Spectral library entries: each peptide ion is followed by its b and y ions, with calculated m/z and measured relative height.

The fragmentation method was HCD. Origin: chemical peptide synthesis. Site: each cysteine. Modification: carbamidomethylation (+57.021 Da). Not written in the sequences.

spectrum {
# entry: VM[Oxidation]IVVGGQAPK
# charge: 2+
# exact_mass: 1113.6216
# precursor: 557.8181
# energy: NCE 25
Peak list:
244.1656 | 140 "y2"
247.1111 | 899 "b2"
315.2027 | 50 "y3"
360.1952 | 549 "b3"
434.7662 | 10 "y9++"
459.2636 | 340 "b4"
500.2827 | 60 "y5"
508.2839 | 180 "y10++"
557.3042 | 619 "y6"
558.3320 | 519 "b5"
615.3535 | 20 "b6"
656.3726 | 699 "y7"
755.4410 | 639 "y8"
800.4335 | 10 "b8"
868.5251 | 999 "y9"
871.4706 | 30 "b9"
1015.5605 | 20 "y10"
}

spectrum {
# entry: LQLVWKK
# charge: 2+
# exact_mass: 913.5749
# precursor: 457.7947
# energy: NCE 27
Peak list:
147.1128 | 80 "y1"
242.1499 | 519 "b2"
275.2078 | 90 "y2"
337.2234 | 10 "y5++"
355.2340 | 110 "b3"
401.2527 | 110 "y6++"
454.3024 | 30 "b4"
461.2871 | 190 "y3"
560.3555 | 240 "y4"
640.3817 | 20 "b5"
673.4396 | 999 "y5"
801.4981 | 180 "y6"
}

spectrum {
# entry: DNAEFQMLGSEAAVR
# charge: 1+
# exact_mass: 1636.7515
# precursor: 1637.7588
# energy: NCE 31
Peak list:
175.1190 | 410 "y1"
301.1143 | 50 "b3"
345.2245 | 40 "y3"
416.2616 | 519 "y4"
430.1569 | 130 "b4"
545.3042 | 50 "y5"
577.2253 | 60 "b5"
632.3362 | 100 "y6"
689.3577 | 110 "y7"
705.2839 | 120 "b6"
802.4418 | 80 "y8"
836.3243 | 210 "b7"
933.4822 | 80 "y9"
949.4084 | 50 "b8"
1006.4299 | 50 "b9"
1061.5408 | 50 "y10"
1208.6093 | 330 "y11"
1293.5416 | 50 "b12"
1408.6890 | 40 "y13"
1522.7318 | 999 "y14"
}

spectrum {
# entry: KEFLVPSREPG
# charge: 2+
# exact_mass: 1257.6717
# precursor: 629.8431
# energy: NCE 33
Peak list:
173.0921 | 50 "y2"
258.1448 | 130 "b2"
321.6639 | 20 "y6++"
405.2133 | 80 "b3"
501.2744 | 30 "y9++"
518.2973 | 90 "b4"
543.8007 | 20 "b9++"
545.2678 | 30 "y5"
617.3657 | 150 "b5"
642.3206 | 999 "y6"
741.3890 | 260 "y7"
854.4730 | 150 "y8"
1001.5414 | 240 "y9"
1130.5841 | 140 "y10"
}

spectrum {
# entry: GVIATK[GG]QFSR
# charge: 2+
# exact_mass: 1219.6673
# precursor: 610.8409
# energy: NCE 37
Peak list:
157.0972 | 120 "b2"
175.1190 | 120 "y1"
262.1510 | 120 "y2"
270.1812 | 180 "b3"
341.2183 | 30 "b4"
390.2116 | 30 "y5++"
409.2194 | 150 "y3"
440.7354 | 70 "y6++"
442.2660 | 40 "b5"
476.2540 | 30 "y7++"
523.7851 | 40 "b9++"
537.2780 | 270 "y4"
779.4158 | 260 "y5"
880.4636 | 619 "y6"
951.5007 | 999 "y7"
1046.5629 | 20 "b9"
1064.5847 | 290 "y8"
}

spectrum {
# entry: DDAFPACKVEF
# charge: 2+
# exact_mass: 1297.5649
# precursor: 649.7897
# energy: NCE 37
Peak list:
166.0863 | 190 "y1"
231.0612 | 999 "b2"
302.0983 | 729 "b3"
425.7100 | 140 "y7++"
449.1667 | 20 "b4"
499.2442 | 20 "y8++"
522.2922 | 70 "y4"
682.3229 | 60 "y5"
753.3600 | 50 "y6"
850.4128 | 160 "y7"
1004.4506 | 20 "b9"
}

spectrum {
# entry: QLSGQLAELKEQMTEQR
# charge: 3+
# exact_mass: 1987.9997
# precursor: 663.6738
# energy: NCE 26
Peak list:
175.1190 | 50 "y1"
242.1499 | 80 "b2"
303.1775 | 60 "y2"
386.2034 | 80 "b4"
432.2201 | 20 "y3"
525.2559 | 70 "y8++"
533.2678 | 60 "y4"
581.7979 | 130 "y9++"
646.3192 | 190 "y10++"
663.3566 | 999 "b12++"
681.8377 | 410 "y11++"
738.3798 | 340 "y12++"
792.3669 | 60 "y6"
802.4091 | 30 "y13++"
830.9198 | 90 "y14++"
874.4358 | 549 "y15++"
921.4095 | 90 "y7"
930.9778 | 70 "y16++"
1049.5044 | 30 "y8"
}